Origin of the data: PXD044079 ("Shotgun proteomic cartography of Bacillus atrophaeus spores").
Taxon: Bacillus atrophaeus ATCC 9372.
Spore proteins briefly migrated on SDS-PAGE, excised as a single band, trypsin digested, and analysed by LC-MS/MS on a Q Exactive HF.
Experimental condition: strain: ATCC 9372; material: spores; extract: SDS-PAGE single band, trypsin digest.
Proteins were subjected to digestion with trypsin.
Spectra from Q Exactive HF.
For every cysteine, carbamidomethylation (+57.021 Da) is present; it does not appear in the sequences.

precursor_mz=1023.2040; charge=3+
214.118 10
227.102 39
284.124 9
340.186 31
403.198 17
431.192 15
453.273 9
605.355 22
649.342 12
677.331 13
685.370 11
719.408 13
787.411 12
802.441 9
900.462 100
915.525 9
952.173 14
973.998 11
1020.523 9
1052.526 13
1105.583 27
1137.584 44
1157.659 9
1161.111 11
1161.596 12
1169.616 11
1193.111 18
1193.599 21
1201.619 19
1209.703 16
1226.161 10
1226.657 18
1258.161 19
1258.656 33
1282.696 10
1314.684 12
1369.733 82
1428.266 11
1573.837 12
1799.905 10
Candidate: VNPELLQGLEM[Oxidation]FQDLDLRPENLQAIR
Chance of being right: 90%
PTMs: oxidation on M11 | Molecular formula: C134H219N37O43S | Mass error: +3.0 ppm | Share of listed intensity explained: 40% | From protein: Carboxylesterase (BATR1942_06670, A0ABN3ZDQ0) | Location: 5-30 | Species: Bacillus atrophaeus | Observed mass: 3066.590 Da | Residues the ladder does not order: V1-N2, P3-E4, G8-L9, E10-D14, L15-D16, L17-R26
Ions assigned:
214.118 10 b2
227.102 39 ?
284.124 9 ?
340.186 31 int(PEL)
403.198 17 ?
431.192 15 ?
453.273 9 int(PELL)
605.355 22 y10 2+
649.342 12 ?
677.331 13 ?
685.370 11 ?
719.408 13 y12 2+
787.411 12 ?
802.441 9 ?
900.462 100 ?
915.525 9 ?
952.173 14 ?
973.998 11 ?
1020.523 9 y17-CH4SO 2+
1052.526 13 y17 2+
1105.583 27 y19-CH4SO 2+
1137.584 44 y19 2+
1157.659 9 ?
1161.111 11 ?
1161.596 12 ?
1169.616 11 y20-CH4SO 2+
1193.111 18 y20-NH3 2+
1193.599 21 ?
1201.619 19 y20 2+
1209.703 16 y10
1226.161 10 ?
1226.657 18 ?
1258.161 19 y21 2+
1258.656 33 y21 2+ 13C
1282.696 10 y22-CH4SO 2+
1314.684 12 y22 2+
1369.733 82 ?
1428.266 11 ?
1573.837 12 ?
1799.905 10 ?